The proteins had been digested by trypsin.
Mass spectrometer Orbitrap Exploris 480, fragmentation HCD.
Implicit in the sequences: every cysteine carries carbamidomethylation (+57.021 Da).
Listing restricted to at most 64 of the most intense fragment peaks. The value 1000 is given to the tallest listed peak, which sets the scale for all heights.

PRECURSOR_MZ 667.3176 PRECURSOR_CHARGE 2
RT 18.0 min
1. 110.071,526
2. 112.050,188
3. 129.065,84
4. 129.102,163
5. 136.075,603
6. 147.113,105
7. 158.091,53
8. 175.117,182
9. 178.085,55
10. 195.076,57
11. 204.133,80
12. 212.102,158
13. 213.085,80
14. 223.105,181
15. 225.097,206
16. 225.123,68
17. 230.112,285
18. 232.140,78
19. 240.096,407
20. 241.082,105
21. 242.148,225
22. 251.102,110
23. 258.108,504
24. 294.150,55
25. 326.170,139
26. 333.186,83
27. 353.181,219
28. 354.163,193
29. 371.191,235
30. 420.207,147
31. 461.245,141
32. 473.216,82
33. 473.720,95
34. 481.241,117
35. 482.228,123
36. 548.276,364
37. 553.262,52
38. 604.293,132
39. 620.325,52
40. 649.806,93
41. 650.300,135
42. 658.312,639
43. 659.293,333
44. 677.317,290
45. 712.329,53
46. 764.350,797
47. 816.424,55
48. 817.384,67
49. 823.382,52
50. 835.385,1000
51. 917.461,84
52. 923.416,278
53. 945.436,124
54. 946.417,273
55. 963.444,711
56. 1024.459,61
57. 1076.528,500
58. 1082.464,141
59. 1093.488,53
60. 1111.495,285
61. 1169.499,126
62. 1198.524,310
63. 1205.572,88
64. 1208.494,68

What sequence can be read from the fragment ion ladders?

The neutral mass calculated from the precursor m/z 667.3176 and charge 2+ is 1332.621 Da.

Take water plus a proton (19.018) as the start and read the y series from the C-terminus:
y1 175.117: +156.099 = R
y2 232.140: +57.023 = G
y3 333.186: +101.046 = T
y? 461.245: +128.059 = possibly Q, or A + G (order not shown)
y? 548.276: +87.031 = S
y? 677.317: +129.041 = E
y? 764.350: +87.033 = S
y? 835.385: +71.035 = A
y? 963.444: +128.059 = Q
y? 1076.528: +113.084 = L/I
y? 1205.572: +129.044 = E
The whole peptide (MH+) lies 128.06 above the last y ion, matching Q

Here is the b series, read from the N-terminus and starting from a proton (1.007):
b2 258.108: +257.101 = possibly A + W, or C(+57.02) + P, or E + Q (order not shown)
b3 371.191: +113.083 = L/I

So far the sequence reads QELQASES<128.059>TGR, with masses in place of the unread parts. Any L could be I.

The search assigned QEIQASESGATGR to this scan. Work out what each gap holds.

GA accounts for the 128.059 gap (calc. 128.059).
Whole peptide: calculated 1332.627 Da, measured 1332.621.

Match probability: 0.99
Peak assignments: 175.117 -> y1; 232.140 -> y2; 333.186 -> y3; 461.245 -> y5; 548.276 -> y6; 677.317 -> y7; 764.350 -> y8; 835.385 -> y9; 963.444 -> y10; 482.228 -> y10 2+; 1076.528 -> y11; 1205.572 -> y12; 258.108 -> b2; 371.191 -> b3; 158.091 -> y1-NH3; 817.384 -> y9-H2O; 945.436 -> y10-H2O; 946.417 -> y10-NH3; 473.216 -> y10-H2O 2+; 240.096 -> b2-H2O; 241.082 -> b2-NH3; 353.181 -> b3-H2O; 354.163 -> b3-NH3; 481.241 -> b4-H2O; 553.262 -> b5-NH3; 230.112 -> a2; 658.312 -> p-H2O 2+; 129.065 -> GA internal; 242.148 -> IQ internal; 473.720 -> y10-H2O 2+ iso1